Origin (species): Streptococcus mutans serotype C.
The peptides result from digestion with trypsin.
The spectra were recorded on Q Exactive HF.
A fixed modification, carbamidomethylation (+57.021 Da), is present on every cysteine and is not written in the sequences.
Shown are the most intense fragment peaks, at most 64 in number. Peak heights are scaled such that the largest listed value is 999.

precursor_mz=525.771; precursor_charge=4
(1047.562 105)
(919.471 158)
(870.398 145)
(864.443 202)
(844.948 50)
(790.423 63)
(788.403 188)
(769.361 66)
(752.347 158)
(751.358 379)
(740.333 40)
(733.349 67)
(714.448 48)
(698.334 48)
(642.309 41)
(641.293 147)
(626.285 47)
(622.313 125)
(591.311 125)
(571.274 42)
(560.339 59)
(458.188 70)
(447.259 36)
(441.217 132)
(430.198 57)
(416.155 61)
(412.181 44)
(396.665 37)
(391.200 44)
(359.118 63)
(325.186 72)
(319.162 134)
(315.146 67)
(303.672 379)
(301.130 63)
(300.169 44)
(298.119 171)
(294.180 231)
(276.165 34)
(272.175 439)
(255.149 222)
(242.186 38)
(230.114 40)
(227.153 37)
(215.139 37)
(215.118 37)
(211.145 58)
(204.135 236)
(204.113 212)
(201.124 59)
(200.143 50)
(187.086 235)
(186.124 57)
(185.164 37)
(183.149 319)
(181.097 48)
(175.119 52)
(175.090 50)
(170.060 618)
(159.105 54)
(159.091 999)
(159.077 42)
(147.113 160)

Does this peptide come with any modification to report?
Yes, the peptide carries deamidation on N15.

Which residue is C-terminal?
That is lysine (K).

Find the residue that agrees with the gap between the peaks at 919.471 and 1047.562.
Gap of 128.091 observed, consistent with residue mass 128.095 for lysine (K).

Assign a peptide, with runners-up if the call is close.
WQPINWDLKETELKN[+0.9840]GK - secure

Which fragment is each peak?
159.091 imm(W), 204.135 y(2), 788.403 y(13)^2, 298.119 b(2)-NH3, 147.113 y(1), 919.471 y(8), 319.162 y(3), 591.311 b(9)^2, 1047.562 y(9), 325.186 int. PIN, 315.146 b(2), 790.423 y(7), 416.155 int. NWD, 560.339 y(5), 186.124 y(2)-H2O, 844.948 y(14)^2, 447.259 y(4)